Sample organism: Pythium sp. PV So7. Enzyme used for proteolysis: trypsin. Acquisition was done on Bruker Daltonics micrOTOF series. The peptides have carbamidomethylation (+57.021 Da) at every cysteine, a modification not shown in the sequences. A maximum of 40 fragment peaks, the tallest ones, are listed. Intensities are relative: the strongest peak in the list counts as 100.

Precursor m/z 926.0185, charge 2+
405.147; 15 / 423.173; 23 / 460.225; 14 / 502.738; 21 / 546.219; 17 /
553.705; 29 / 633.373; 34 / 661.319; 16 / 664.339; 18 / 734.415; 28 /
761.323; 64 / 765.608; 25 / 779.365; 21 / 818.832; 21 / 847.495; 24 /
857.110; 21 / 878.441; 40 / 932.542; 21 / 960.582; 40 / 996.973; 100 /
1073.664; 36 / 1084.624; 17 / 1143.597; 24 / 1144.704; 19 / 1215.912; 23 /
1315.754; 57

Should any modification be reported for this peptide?
No, none to report.

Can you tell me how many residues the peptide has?
A total of 16 residues.

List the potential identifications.
QYMLGNALLITPVVYR
Confidence in the match: 0.99

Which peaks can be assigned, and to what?
423.173: b3, 633.373: y5, 734.415: y6, 761.323: b7-17, 847.495: y7, 960.582: y8, 1073.664: y9, 1144.704: y10, 1315.754: y12

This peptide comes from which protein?
alpha-glucosidase (P43SY_005707, A0AAD5QAT4, Pythium insidiosum), residues 806 to 821.

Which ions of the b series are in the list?
b3.